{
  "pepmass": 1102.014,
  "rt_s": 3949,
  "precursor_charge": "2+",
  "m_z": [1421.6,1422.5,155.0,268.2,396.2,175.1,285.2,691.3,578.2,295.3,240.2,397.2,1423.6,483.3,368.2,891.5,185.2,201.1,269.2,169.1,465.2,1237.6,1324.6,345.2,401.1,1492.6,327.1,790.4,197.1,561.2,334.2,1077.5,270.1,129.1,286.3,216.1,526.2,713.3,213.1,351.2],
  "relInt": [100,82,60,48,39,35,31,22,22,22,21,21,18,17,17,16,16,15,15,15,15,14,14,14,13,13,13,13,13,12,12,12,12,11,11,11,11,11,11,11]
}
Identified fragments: 175.1 [y1+ +R]; 578.2 [y4+ +C[+57.0215]QD]; 691.3 [y5+ +L]; 790.4 [y6+ +V]; 891.5 [y7+ +T]; 1077.5 [y8+ +W]; 1237.6 [y9+ +C[+57.0215]]; 1324.6 [y10+ +S]; 1421.6 [y11+ +P]; 1492.6 [y12+ +A]; 401.1 [y3-NH3+]; 561.2 [y4-NH3+]; 201.1 [a2+]; 1422.5 [y11+ M+1]
Peptide: EVPGLQSAPSC[+57.0215]WTVLC[+57.0215]QDR [near certain]
Modifications: carbamidomethylation on C11 and carbamidomethylation on C16; Monoisotopic mass: 2202.0198 Da; Intensity explained: 44%; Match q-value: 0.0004; Source protein: Vacuolar protein sorting-associated protein 16 homolog (VPS16, Q9H269); Species: Homo sapiens; Peptide ends: one end was not made by the enzyme; Order not fixed by the main ion series: E1-S7, C16-D18

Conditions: The sample comes from Homo sapiens. Sample details: run type: fraction series; strain: HCCLM3; material: cultured cells; health: hepatocellular carcinoma; medium: DMEM with 10% fetal bovine serum; extract: whole-cell lysate tryptic peptides, high-pH reversed-phase fractionated; fraction: 5. The protease here was trypsin. Mass spectrometer Q Exactive HF, fragmentation HCD. Low-resolution MS/MS; allow 0.5 m/z on fragment masses.